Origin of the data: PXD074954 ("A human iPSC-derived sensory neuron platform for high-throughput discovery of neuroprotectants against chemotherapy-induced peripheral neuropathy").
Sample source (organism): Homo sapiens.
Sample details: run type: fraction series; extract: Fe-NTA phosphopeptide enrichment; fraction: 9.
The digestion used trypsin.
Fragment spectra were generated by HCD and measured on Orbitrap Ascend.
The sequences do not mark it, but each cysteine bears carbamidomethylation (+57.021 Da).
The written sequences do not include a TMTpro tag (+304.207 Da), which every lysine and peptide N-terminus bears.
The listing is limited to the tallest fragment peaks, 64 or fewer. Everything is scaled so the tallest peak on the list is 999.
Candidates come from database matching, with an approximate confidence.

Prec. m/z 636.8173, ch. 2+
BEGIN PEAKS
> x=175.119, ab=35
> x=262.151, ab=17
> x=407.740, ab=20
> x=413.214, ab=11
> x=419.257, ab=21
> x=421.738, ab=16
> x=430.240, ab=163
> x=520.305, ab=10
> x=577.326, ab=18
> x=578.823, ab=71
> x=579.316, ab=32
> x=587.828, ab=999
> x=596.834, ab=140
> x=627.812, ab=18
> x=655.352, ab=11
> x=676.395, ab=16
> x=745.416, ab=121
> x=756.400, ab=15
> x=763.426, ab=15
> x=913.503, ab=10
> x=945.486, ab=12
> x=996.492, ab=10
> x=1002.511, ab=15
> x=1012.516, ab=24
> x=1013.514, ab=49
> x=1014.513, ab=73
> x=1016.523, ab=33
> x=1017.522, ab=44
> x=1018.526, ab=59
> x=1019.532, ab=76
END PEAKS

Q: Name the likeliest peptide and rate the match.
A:
#1 NTGVS[+79.9663]PASR, very high

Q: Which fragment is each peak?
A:
y_1	175.12
y_2	262.15
y_4-17	413.21
b_1	419.26
y_4	430.24
b_2	520.31
b_3	577.33
precursor-98^2	587.83
precursor-18^2	627.81
y_7-98	655.35
b_4	676.40
b_5-98	745.42
y_8-98	756.40
b_7-98	913.50

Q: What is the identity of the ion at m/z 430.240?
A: Ion: y_4. m/z: 430.240. Corresponds to the last 4 residues (PASR), charge 1+.